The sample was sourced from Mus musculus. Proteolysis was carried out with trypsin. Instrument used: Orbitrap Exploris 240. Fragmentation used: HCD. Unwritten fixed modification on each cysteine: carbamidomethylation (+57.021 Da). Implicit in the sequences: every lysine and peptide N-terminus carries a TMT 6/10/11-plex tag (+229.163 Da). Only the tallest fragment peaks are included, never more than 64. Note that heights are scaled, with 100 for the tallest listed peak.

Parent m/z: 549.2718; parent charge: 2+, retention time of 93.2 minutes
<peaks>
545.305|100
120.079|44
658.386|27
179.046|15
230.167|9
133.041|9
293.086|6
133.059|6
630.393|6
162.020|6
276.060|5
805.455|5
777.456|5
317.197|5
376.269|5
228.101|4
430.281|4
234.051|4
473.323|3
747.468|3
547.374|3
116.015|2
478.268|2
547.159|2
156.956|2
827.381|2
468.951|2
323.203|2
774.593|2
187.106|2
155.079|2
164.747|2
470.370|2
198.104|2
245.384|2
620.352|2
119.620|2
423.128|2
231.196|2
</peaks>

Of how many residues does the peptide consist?
7 residues in total.

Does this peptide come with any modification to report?
The answer is no.

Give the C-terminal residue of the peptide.
C = cysteine.

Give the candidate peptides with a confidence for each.
SLDLFNC [0.99]

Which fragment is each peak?
b(3) = 545.305, immonium F = 120.079, b(4) = 658.386, y(1) = 179.046, whole tag = 230.167, immonium C(cam) = 133.041, y(2) = 293.086, a(4) = 630.393, y(2)-NH3 = 276.060, b(5) = 805.455, a(5) = 777.456, b(1) = 317.197, b(2) = 430.281, y(3)-NH3 = 423.128

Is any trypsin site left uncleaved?
None present.

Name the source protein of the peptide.
Acidic leucine-rich nuclear phosphoprotein 32 family member A (Anp32a, O35381), residues 117 to 123 (not unique: other genes encoding it, 2).